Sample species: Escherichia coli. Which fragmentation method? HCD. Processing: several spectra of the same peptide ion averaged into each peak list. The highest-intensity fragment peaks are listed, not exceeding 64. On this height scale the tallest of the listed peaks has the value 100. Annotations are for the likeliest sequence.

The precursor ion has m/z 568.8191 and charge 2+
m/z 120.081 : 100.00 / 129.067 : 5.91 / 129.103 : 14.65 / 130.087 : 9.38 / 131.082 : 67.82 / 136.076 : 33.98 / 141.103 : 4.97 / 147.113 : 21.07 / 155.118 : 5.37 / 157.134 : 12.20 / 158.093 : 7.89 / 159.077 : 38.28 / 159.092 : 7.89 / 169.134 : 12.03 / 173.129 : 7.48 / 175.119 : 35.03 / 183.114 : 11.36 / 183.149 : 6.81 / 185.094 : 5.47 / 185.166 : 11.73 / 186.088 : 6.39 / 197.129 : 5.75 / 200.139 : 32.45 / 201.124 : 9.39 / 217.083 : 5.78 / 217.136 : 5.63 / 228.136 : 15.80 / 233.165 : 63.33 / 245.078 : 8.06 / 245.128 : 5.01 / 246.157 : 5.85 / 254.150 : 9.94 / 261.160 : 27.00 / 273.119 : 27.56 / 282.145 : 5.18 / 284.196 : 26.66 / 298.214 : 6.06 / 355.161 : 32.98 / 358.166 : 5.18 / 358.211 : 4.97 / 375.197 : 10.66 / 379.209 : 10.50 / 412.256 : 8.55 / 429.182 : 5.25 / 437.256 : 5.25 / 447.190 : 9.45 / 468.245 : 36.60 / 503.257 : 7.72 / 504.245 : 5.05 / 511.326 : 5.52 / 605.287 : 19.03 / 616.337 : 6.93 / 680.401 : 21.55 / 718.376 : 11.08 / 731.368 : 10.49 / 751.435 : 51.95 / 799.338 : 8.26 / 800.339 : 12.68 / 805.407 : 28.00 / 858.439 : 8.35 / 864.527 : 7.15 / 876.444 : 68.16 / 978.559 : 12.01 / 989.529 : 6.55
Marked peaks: 129.103 -> y_1-H2O, 130.087 -> y_1-NH3, 131.082 -> a_2, 136.076 -> imm. Y, 147.113 -> y_1, 159.077 -> b_2, 245.128 -> a_3, 273.119 -> b_3, 284.196 -> internal ALV, 298.214 -> internal IAL, 355.161 -> y_2, 412.256 -> internal NIAL, 468.245 -> y_3, 680.401 -> y_5, 751.435 -> y_6, 864.527 -> y_7, 978.559 -> y_8
Candidates, best first:
1. SANIALVLY(+44.99)K	secure
Elemental formula: C51H85N13O16; Monoisotopic mass: 1135.6237 Da; Explained intensity: 38%; Source protein: Large ribosomal subunit protein uL2 (rplB, P60422); Position in protein: 88-97; Species: Escherichia coli